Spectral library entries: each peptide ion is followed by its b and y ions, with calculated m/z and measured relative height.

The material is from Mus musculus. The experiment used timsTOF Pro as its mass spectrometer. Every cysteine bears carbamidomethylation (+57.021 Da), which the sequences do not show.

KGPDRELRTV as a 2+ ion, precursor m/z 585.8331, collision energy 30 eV
BEGIN PEAKS
398.203; 93 "b4"
488.319; 100 "y4"
554.305; 61 "b5"
617.362; 43 "y5"
683.347; 78 "b6"
773.463; 34 "y6"
796.431; 51 "b7"
952.532; 30 "b8"
END PEAKS

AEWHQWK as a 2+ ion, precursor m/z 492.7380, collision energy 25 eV
BEGIN PEAKS
333.192; 50 "y2"
387.166; 30 "b3"
461.251; 24 "y3"
524.225; 30 "b4"
598.310; 100 "y4"
652.284; 43 "b5"
784.389; 73 "y5"
838.363; 46 "b6"
913.432; 34 "y6"
END PEAKS

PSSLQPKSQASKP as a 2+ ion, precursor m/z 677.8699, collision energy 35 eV
BEGIN PEAKS
385.208; 24 "b4"
402.235; 100 "y4"
513.267; 89 "b5"
530.293; 51 "y5"
738.414; 49 "b7"
745.420; 11 "y7"
825.446; 37 "b8"
842.473; 78 "y8"
953.505; 55 "b9"
970.532; 78 "y9"
1024.542; 22 "b10"
END PEAKS

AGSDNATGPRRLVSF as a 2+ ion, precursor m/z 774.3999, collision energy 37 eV
BEGIN PEAKS
331.125; 100 "b4"
352.187; 95 "y3"
445.168; 52 "b5"
465.271; 85 "y4"
516.205; 96 "b6"
617.253; 36 "b7"
621.372; 71 "y5"
674.274; 35 "b8"
777.473; 39 "y6"
874.526; 34 "y7"
927.428; 24 "b10"
931.547; 34 "y8"
1032.595; 44 "y9"
END PEAKS

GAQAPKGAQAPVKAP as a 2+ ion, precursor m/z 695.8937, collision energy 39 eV
BEGIN PEAKS
315.203; 52 "y3"
328.162; 57 "b4"
425.214; 48 "b5"
511.324; 46 "y5"
553.309; 65 "b6"
582.361; 42 "y6"
610.331; 56 "b7"
681.368; 57 "b8"
781.457; 43 "y8"
809.426; 47 "b9"
838.478; 28 "y9"
880.464; 100 "b10"
966.573; 39 "y10"
977.516; 57 "b11"
1063.626; 44 "y11"
1076.585; 57 "b12"
END PEAKS

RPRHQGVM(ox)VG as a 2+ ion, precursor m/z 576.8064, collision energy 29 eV
BEGIN PEAKS
322.143; 75 "y3"
410.262; 48 "b3"
421.212; 20 "y4"
547.321; 38 "b4"
606.292; 66 "y6"
675.380; 17 "b5"
732.401; 31 "b6"
743.350; 43 "y7"
831.470; 16 "b7"
899.452; 34 "y8"
978.505; 55 "b8"
996.504; 100 "y9"
END PEAKS

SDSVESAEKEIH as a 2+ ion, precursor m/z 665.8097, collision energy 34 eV
BEGIN PEAKS
398.203; 64 "y3"
518.209; 44 "b5"
526.298; 82 "y4"
605.241; 61 "b6"
655.341; 49 "y5"
676.278; 35 "b7"
726.378; 83 "y6"
805.321; 36 "b8"
813.410; 32 "y7"
942.453; 100 "y8"
1041.521; 45 "y9"
1062.459; 38 "b10"
END PEAKS

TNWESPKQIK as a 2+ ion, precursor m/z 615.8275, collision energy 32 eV
BEGIN PEAKS
388.255; 25 "y3"
402.177; 15 "b3"
516.350; 19 "y4"
531.220; 44 "b4"
613.403; 43 "y5"
618.252; 26 "b5"
700.435; 99 "y6"
829.478; 100 "y7"
843.400; 21 "b7"
971.458; 25 "b8"
1015.557; 65 "y8"
1084.542; 21 "b9"
END PEAKS

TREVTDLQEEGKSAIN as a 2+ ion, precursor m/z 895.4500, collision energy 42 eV
BEGIN PEAKS
532.309; 22 "y5"
589.330; 60 "y6"
702.342; 21 "b6"
718.373; 78 "y7"
815.426; 61 "b7"
943.484; 100 "b8"
1088.558; 40 "y10"
END PEAKS

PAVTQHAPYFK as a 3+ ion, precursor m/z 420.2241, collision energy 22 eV
BEGIN PEAKS
317.669; 100 "b6(2+)"
353.188; 43 "b7(2+)"
369.213; 33 "b4"
381.700; 48 "y6(2+)"
401.714; 78 "b8(2+)"
445.730; 48 "y7(2+)"
457.245; 30 "y3"
483.246; 25 "b9(2+)"
496.253; 86 "y8(2+)"
497.272; 46 "b5"
545.788; 64 "y9(2+)"
554.297; 86 "y4"
556.780; 65 "b10(2+)"
581.306; 86 "y10(2+)"
625.334; 86 "y5"
634.331; 30 "b6"
705.368; 28 "b7"
762.393; 46 "y6"
802.421; 46 "b8"
890.452; 6 "y7"
965.484; 40 "b9"
991.500; 23 "y8"
END PEAKS

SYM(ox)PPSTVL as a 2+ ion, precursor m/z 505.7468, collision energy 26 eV
BEGIN PEAKS
398.138; 7 "b3"
495.191; 45 "b4"
516.303; 100 "y5"
592.244; 43 "b5"
613.356; 67 "y6"
679.276; 18 "b6"
760.391; 33 "y7"
780.323; 67 "b7"
879.392; 80 "b8"
END PEAKS

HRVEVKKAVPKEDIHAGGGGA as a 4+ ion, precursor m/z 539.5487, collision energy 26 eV
BEGIN PEAKS
318.141; 29 "y5"
389.178; 35 "y6"
393.236; 44 "b3"
439.272; 32 "b7(2+)"
442.199; 34 "y10(2+)"
474.791; 18 "b8(2+)"
522.278; 22 "b4"
524.325; 100 "b9(2+)"
526.237; 5 "y7"
554.773; 49 "y12(2+)"
572.851; 53 "b10(2+)"
604.307; 28 "y13(2+)"
621.347; 29 "b5"
636.899; 43 "b11(2+)"
639.321; 24 "y8"
639.826; 30 "y14(2+)"
703.873; 34 "y15(2+)"
749.442; 24 "b6"
754.348; 35 "y9"
758.933; 48 "b13(2+)"
767.920; 25 "y16(2+)"
815.475; 26 "b14(2+)"
883.390; 57 "y10"
884.005; 22 "b15(2+)"
948.574; 11 "b8"
1011.485; 10 "y11"
1047.642; 22 "b9"
END PEAKS

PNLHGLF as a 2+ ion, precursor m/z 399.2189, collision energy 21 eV
BEGIN PEAKS
325.187; 24 "b3"
462.246; 34 "b4"
473.251; 46 "y4"
519.267; 100 "b5"
586.335; 41 "y5"
632.352; 58 "b6"
700.378; 67 "y6"
END PEAKS